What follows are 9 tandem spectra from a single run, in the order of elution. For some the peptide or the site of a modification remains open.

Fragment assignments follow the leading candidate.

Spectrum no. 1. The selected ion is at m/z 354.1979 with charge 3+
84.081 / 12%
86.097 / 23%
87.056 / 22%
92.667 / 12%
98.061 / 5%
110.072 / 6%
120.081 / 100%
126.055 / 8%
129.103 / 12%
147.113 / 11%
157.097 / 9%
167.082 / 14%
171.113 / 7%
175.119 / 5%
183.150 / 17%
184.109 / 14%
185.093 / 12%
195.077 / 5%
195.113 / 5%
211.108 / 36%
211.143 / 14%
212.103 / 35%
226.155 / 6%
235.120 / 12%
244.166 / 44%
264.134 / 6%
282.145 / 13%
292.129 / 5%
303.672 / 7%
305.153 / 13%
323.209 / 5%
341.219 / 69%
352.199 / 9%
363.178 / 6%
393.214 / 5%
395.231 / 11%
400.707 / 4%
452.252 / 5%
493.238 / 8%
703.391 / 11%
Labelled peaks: imm K-NH3 at 84.081, imm L/I at 86.097, imm N at 87.056, y1-H2O at 129.103, y1 at 147.113, y3++ at 171.113, a2 at 183.150, b2 at 211.143, y2-H2O at 226.155, y2 at 244.166, internal-PPS-H2O at 264.134, internal-PPS at 282.145, y3-H2O at 323.209, y3 at 341.219, b4 at 395.231, internal-PPSPN at 493.238
Leading candidate: LPPSPNNPPK - 0.99

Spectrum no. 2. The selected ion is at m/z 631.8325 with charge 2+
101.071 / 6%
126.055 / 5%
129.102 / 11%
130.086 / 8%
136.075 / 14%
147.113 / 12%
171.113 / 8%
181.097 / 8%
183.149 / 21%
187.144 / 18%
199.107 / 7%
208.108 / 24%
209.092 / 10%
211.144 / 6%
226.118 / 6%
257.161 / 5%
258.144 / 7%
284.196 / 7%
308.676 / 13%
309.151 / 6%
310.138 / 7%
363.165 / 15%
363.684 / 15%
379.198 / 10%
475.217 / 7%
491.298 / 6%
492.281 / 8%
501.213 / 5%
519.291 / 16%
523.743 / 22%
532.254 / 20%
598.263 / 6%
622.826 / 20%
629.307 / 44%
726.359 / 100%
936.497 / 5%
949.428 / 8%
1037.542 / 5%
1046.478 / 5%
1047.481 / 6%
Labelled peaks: a1 at 101.071, y1-H2O at 129.102, y1-NH3 at 130.086, y1 at 147.113, internal-PT-CO at 171.113, internal-PT-H2O at 181.097, internal-PL-CO at 183.149, internal-PT at 199.107, b2-H2O at 208.108, b2-NH3 at 209.092, internal-PL at 211.144, b2 at 226.118, y2-H2O at 257.161, y2-NH3 at 258.144, b3-NH3 at 310.138, y6++ at 363.684, b5-H2O at 519.291, y4 at 532.254, parent-H2O++ at 622.826, y5 at 629.307, y6 at 726.359, y8 at 936.497, y9 at 1037.542
Leading candidate: QPTPLPPPC[Carbamidomethyl]QK - 0.99

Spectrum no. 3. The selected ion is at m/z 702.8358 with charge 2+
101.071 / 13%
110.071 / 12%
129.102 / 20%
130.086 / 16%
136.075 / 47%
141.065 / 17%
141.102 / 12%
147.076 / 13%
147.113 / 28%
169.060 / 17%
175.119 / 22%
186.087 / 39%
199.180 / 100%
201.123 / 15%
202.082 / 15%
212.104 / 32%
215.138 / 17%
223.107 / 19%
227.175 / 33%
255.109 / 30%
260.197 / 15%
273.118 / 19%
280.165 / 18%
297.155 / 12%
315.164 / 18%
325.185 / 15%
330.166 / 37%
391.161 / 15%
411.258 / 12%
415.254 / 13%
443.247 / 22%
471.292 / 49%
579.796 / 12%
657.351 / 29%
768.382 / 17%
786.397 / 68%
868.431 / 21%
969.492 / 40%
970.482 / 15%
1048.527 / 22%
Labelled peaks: y1-H2O at 129.102, y1-NH3 at 130.086, imm Y at 136.075, y1 at 147.113, b2-NH3 at 169.060, b2 at 186.087, b3-H2O at 255.109, b3 at 273.118, y8 at 868.431, y9 at 969.492
Leading candidate: ANSYTTEYAASVK - 0.90

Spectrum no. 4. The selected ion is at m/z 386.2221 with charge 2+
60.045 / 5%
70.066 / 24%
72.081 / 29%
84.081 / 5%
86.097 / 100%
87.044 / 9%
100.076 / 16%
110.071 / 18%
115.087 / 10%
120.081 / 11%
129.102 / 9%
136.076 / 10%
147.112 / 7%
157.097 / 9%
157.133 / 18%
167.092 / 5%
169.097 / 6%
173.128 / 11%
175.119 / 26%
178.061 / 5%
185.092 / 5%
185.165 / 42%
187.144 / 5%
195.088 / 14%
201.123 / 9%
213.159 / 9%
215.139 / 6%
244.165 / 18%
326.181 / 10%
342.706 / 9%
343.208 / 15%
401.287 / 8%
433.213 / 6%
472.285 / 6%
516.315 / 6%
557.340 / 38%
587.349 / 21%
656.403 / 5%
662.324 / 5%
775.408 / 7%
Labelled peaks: a1 at 60.045, imm P at 70.066, imm L/I at 86.097, a2 at 157.097, y1 at 175.119, b2 at 185.092, y6++ at 342.706, y3 at 401.287, y4 at 516.315, y5 at 587.349
Leading candidate: SPADLIR - 0.85; another sequence or form - 0.15

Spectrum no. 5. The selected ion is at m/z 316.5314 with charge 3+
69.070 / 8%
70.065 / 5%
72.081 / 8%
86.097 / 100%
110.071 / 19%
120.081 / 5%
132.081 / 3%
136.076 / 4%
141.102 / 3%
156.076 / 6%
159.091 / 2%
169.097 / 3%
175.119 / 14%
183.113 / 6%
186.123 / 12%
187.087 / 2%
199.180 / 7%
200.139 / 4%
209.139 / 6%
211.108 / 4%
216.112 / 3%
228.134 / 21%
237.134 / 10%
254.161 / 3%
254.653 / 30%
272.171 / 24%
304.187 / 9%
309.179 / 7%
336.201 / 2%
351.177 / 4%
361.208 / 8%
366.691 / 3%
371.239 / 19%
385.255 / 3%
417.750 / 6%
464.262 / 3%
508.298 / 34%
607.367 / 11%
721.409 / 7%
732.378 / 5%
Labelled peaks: imm P at 70.065, imm V at 72.081, imm L/I at 86.097, imm H at 110.071, y1 at 175.119, y3++ at 186.123, a2 at 199.180, internal-LN-CO at 200.139, internal-VH-CO at 209.139, internal-LN at 228.134, internal-VH at 237.134, y2-H2O at 254.161, y4++ at 254.653, y2 at 272.171, y5++ at 304.187, internal-VHV at 336.201, internal-NVH at 351.177, y6++ at 361.208, y3 at 371.239, y7++ at 417.750, internal-LNVH at 464.262, y4 at 508.298, y5 at 607.367, y6 at 721.409
Leading candidate: ILNVHVPR - 0.99

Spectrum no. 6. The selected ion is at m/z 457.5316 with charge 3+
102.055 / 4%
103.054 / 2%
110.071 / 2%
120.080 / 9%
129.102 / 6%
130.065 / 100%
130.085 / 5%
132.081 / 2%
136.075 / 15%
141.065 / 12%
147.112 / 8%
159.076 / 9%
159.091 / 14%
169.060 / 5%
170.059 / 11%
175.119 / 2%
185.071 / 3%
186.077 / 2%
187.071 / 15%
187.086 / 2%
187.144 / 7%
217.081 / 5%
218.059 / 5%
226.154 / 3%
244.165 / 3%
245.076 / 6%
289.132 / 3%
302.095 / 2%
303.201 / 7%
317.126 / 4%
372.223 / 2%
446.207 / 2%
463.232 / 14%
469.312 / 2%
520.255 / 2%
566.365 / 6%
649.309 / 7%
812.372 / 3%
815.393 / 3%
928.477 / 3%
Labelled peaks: imm E at 102.055, y1-H2O at 129.102, y1-NH3 at 130.085, imm Y at 136.075, y1 at 147.112, a2 at 159.076, imm W at 159.091, b2-H2O at 169.060, b2 at 187.071, internal-DEG at 302.095, y3 at 303.201, internal-C[Carbamidomethyl]GV at 317.126, y4-NH3 at 446.207, y4 at 463.232, y5 at 649.309, y6 at 812.372
Leading candidate: ADEGWYWC[Carbamidomethyl]GVK - 0.99

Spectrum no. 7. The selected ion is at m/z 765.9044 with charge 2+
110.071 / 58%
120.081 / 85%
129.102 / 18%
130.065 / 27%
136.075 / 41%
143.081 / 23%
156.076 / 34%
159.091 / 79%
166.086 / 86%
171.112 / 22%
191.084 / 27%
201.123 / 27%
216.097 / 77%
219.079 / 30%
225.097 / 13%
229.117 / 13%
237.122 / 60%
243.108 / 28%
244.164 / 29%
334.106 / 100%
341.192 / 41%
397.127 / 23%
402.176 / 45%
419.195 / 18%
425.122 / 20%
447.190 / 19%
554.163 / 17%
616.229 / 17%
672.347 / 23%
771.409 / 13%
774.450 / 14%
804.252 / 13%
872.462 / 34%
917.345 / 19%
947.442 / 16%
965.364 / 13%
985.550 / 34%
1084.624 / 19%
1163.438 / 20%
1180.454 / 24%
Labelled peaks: imm H at 110.071, y1-H2O at 129.102, a2 at 191.084, b2 at 219.079, b3 at 334.106, y3 at 341.192, a4 at 419.195, b4 at 447.190, y6 at 672.347, y7 at 771.409, y8 at 872.462, y9 at 985.550, y10 at 1084.624
Leading candidate: SMDIVLTVTMVHGK - 0.99

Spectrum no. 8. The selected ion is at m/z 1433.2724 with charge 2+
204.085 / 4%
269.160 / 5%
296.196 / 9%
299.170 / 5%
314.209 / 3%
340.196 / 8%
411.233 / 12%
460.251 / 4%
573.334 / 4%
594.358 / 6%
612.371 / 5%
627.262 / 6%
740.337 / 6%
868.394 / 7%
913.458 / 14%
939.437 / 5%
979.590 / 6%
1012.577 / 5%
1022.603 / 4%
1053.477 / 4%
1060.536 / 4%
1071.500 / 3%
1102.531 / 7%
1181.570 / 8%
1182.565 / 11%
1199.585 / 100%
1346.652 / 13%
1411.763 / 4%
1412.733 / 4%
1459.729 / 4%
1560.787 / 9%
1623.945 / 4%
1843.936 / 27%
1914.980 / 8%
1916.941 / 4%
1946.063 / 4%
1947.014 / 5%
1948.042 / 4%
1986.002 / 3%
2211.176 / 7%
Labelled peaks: internal-TVL-H2O at 296.196, internal-LGQ at 299.170, internal-TVL at 314.209, internal-GQPK at 411.233, y4 at 460.251, y5 at 573.334, internal-PPSSEE at 627.262, y10 at 1102.531, y11-H2O at 1181.570, y11-NH3 at 1182.565, y11 at 1199.585, y12 at 1346.652, y13 at 1459.729, y14 at 1560.787
Leading candidate: VTVLGQPKANPTVTLFPPSSEELQANK - 0.85; another sequence or form - 0.15

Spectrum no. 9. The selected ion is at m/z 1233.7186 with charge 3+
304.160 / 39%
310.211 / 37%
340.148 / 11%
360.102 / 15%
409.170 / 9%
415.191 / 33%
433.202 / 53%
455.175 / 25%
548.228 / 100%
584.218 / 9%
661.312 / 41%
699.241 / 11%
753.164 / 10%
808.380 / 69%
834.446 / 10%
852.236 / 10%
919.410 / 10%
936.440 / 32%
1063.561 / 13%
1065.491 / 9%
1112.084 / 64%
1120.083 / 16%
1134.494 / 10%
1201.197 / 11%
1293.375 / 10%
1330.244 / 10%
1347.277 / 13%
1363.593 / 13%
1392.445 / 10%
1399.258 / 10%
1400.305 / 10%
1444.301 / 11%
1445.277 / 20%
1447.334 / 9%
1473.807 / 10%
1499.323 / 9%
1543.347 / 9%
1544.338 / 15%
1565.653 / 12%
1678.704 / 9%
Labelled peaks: no ion series assigned
Leading candidate: unknown

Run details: The sample was prepared from Homo sapiens. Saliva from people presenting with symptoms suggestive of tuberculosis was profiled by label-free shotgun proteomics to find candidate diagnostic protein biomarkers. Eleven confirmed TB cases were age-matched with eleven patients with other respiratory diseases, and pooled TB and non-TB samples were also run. Recorded for this sample: material: saliva. Enzyme: trypsin. Instrument: Q Exactive; fragmentation: HCD.